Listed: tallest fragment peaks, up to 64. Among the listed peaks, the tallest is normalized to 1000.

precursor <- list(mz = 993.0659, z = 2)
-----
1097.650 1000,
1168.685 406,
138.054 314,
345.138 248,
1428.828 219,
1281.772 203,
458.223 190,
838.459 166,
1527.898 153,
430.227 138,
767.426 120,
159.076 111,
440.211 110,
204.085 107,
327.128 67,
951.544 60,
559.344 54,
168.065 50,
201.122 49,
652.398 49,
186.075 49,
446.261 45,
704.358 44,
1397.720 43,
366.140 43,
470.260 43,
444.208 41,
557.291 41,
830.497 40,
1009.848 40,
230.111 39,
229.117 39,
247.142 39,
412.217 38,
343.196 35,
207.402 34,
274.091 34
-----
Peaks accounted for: y_11 = 1097.65; y_12 = 1168.69; b_4 = 345.14; y_14 = 1428.83; y_13 = 1281.77; b_5 = 458.22; y_15 = 1527.90; a_5 = 430.23; b_2 = 159.08; b_5-H2O = 440.21; b_4-H2O = 327.13; y_5 = 559.34; int(LS) = 201.12; y_4 = 446.26; b_7 = 704.36; b_6 = 557.29; y_8 = 830.50; b_3 = 230.11; int(DI) = 229.12; int(VF) = 247.14
Proposed peptide: SAADIVFLAPGLSAIIDALK - high, 99%
Modified residues: none
Formula: C92H153N21O27
Monoisotopic mass: 1984.1245 Da
Bonds covered: 11 of 19
Measured neutral mass: 1984.117 Da
Stretches of unproven order: S1-A2, P10-L12, S13-I15, D17-K20

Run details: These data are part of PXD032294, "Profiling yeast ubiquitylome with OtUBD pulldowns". The sample is from Saccharomyces cerevisiae. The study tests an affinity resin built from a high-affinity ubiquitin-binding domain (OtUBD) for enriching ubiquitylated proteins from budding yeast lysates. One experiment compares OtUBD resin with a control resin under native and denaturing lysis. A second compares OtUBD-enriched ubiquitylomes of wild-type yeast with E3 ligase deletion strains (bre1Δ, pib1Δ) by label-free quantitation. Sample conditions: material: whole cell lysate, affinity pulldown eluate; medium: YPD; time: mid-exponential phase. Digestion was done with trypsin. The instrument used was Q Exactive.